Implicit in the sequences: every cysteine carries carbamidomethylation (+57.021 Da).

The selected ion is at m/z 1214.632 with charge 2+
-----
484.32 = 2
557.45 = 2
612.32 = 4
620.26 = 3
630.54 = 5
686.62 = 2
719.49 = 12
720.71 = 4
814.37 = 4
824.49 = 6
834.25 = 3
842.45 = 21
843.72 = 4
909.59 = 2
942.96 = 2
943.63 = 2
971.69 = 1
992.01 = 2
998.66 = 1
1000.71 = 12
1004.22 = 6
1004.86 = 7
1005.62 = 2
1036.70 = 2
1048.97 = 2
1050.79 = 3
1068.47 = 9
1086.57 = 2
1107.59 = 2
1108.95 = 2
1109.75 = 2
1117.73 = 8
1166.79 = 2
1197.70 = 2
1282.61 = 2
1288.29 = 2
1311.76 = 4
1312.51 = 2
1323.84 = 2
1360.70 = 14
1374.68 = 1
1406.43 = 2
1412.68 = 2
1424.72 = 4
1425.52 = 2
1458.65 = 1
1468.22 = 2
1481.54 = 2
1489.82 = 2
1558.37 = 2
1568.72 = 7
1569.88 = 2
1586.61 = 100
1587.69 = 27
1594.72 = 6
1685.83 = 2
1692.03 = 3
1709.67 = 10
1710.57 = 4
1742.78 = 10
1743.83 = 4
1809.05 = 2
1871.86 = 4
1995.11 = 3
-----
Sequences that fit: {"LVTDKEGVPEGWLGLDVGEESAK": "90%"}
Elemental formula: C107H170N26O38; Calculated mass: 2427.2169 Da; Share of listed intensity explained: 80%; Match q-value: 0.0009; Neutral mass: 2427.249 Da
Identified fragments: 1586.61 (y15) | 1587.69 (y15 isotope) | 842.45 (b8) | 1360.70 (y13) | 1000.71 (y19++) | 719.49 (y7) | 1709.67 (b16) | 1742.78 (y17) | 1068.47 (b10) | 1117.73 (y11) | 1568.72 (y15-H2O) | 824.49 (b8-H2O) | 1004.22 (y10) | 1594.72 (b15) | 1424.72 (b13) | 1743.83 (y17 isotope) | 1871.86 (y18) | 843.72 (y16++) | 1311.76 (b12) | 814.37 (a8) | 1710.57 (b16 isotope) | 620.26 (y6) | 1995.11 (b19) | 834.25 (y8) | 1685.83 (y16) | 1809.05 (b17) | 1481.54 (b14) | 1107.59 (b11-H2O) | 1569.88 (y15-H2O isotope) | 1425.52 (b13 isotope)

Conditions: The study examines how salt (NaCl) concentration in the growth medium affects squalene metabolism in the thraustochytrid Thraustochytrium sp. ATCC 26185. Cells grown at 0 and 5 g/L NaCl were harvested at the point of highest specific squalene productivity and compared by fractionated proteomics. Sample conditions: organism: Thraustochytrium sp; strain: ATCC 26185; material: cells; treatment: NaCl 0 g/L. Protease used: trypsin. The method of fragmentation was CID. Fragment m/z values are accurate only to about 0.5.